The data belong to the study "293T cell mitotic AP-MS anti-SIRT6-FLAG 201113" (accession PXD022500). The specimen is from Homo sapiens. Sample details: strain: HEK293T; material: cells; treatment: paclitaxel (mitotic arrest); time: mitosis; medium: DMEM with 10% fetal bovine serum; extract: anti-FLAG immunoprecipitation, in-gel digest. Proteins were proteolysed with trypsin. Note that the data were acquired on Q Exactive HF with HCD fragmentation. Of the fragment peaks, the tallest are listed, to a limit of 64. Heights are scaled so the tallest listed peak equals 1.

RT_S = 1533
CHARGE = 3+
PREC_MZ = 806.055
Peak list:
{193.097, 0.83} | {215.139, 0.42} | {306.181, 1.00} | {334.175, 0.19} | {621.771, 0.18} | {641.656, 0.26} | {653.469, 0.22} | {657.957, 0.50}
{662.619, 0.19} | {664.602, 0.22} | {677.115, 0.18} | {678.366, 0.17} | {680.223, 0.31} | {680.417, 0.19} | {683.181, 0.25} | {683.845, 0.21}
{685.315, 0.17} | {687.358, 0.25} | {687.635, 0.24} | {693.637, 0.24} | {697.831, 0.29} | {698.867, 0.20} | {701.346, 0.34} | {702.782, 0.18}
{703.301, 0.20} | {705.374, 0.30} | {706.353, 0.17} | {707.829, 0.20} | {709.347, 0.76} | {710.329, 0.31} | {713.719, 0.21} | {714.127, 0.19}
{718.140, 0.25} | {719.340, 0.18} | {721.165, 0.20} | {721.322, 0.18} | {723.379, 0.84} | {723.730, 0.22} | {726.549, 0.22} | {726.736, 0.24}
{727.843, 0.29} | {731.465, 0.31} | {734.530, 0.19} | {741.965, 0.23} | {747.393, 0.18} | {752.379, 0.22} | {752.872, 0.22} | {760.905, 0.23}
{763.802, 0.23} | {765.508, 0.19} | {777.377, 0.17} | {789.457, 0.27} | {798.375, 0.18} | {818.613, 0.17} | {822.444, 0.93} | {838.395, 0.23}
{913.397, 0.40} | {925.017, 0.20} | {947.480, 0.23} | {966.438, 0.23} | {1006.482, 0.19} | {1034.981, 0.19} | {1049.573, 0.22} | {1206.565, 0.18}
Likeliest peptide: (cam)-YLTEHPDPNNENIVGYNNKK (prob. 35%); else something else (prob. 65%)
Observed mass: 2415.143 Da
Annotation: 193.097 -> a1, 306.181 -> a2, 334.175 -> b2, 706.353 -> y6-NH3, 723.379 -> y6, 752.379 -> y13²⁺, 798.375 -> b6, 822.444 -> y7, 913.397 -> b7, 1049.573 -> y9